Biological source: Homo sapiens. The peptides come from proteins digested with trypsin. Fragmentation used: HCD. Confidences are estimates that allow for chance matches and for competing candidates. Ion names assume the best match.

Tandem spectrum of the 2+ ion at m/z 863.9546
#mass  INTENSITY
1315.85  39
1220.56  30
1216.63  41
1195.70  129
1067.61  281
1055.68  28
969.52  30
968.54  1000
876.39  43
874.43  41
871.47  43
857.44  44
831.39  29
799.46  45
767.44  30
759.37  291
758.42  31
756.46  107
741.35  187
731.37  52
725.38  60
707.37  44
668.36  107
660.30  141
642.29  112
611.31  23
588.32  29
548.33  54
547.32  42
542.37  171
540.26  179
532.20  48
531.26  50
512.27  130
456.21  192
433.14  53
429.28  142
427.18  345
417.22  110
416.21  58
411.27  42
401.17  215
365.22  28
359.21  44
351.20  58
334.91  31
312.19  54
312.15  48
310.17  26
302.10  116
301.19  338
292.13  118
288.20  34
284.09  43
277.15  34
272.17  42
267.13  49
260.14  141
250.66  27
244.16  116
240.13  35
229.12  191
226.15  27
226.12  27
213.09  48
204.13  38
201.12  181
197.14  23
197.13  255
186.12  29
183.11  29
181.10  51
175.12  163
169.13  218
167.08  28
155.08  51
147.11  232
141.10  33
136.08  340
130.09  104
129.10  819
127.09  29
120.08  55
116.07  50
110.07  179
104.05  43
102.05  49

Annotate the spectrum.
147.11 is y(1), 244.16 is y(2), 301.19 is y(3), 429.28 is y(4), 542.37 is y(5), 756.46 is y(7), 871.47 is y(8), 968.54 is y(9), 1067.61 is y(10), 1195.70 is y(11), 229.12 is b(2), 401.17 is b(4), 532.20 is b(5), 660.30 is b(6), 759.37 is b(7), 129.10 is y(1)-H2O, 130.09 is y(1)-NH3, 226.15 is y(2)-H2O, 411.27 is y(4)-H2O, 642.29 is b(6)-H2O, 741.35 is b(7)-H2O, 201.12 is a(2), 731.37 is a(7), 127.09 is internal GP-CO, 155.08 is internal GP, 169.13 is internal VP-CO, 186.12 is internal KG, 197.13 is internal VP, 213.09 is internal PD, 260.14 is internal MK, 284.09 is internal EGD-H2O, 302.10 is internal EGD, 312.15 is internal VPD, 359.21 is internal MKV, 427.18 is internal PDVD, 433.14 is internal EGDM, 540.26 is internal PDVDI, 668.36 is internal PDVDIK, 102.05 is imm E, 104.05 is imm M

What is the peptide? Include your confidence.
{"VEGDMKVPDVDIKGPK": "confident, 99%"}

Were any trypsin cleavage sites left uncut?
2, C-terminal to K6 and K13.

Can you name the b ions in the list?
b2, b4, b5, b6 and b7.